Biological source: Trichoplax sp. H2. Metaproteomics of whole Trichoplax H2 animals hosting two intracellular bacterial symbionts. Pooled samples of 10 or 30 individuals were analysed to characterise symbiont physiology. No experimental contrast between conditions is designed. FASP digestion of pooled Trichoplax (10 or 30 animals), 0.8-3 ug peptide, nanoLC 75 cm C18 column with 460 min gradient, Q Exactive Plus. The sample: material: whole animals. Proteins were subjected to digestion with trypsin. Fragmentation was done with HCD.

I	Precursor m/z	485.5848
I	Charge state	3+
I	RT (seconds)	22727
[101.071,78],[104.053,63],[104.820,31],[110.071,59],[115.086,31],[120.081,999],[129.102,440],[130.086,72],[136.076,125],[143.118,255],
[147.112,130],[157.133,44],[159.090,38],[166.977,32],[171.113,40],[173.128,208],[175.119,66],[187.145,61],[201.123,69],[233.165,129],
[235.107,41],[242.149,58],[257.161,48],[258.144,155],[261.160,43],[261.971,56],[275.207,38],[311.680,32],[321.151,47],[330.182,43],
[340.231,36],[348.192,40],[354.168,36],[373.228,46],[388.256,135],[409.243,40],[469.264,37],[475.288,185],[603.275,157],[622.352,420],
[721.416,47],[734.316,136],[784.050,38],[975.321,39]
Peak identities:
147.11,y1
388.26,y3
475.29,y4
622.35,y5
311.68,y5 2+
721.42,y6
373.23,b3
603.28,b5
734.32,b6
129.10,y1-H2O
130.09,y1-NH3
257.16,y2-H2O
258.14,y2-NH3
173.13,int. SL-CO
201.12,int. SL
235.11,int. FS
242.15,int. LQ
330.18,int. FSL-H2O
348.19,int. FSL
101.07,immonium Q
104.05,immonium M
120.08,immonium F
ID: MKIDDMVFSLQK
Certainty: very high, 99%
Next best: none in contention
Elemental formula: C64H107N15O19S2 | Intensity explained: 73% | Backbone bonds with an ion: 7 of 11 | From protein: Mitochondrial-processing peptidase subunit beta (TRIADDRAFT_63547, B3RIC4) | Location: 356-367 | Stretches of unproven order: M1-I3, L10-Q11